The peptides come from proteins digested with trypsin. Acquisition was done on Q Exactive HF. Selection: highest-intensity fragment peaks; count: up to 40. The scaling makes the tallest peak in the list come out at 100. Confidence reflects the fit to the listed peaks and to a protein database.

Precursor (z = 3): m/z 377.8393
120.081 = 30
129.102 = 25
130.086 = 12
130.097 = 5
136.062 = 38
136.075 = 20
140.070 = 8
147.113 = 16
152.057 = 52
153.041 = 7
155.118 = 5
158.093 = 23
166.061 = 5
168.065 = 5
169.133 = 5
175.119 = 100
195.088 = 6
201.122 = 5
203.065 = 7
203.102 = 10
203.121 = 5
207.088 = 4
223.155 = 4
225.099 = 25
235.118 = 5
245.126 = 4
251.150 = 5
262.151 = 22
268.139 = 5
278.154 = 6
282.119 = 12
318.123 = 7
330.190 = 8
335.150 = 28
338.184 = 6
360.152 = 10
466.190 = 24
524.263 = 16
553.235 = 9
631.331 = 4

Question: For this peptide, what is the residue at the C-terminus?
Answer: R, that is, arginine.

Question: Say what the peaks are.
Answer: 158.093 -> y1-NH3, 175.119 -> y1, 207.088 -> b2-H2O, 225.099 -> b2, 282.119 -> b3, 318.123 -> y2-NH3, 335.150 -> y2, 466.190 -> y3, 553.235 -> b6

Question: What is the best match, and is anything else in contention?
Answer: SHGVGDLMC(+57.02)R - very strong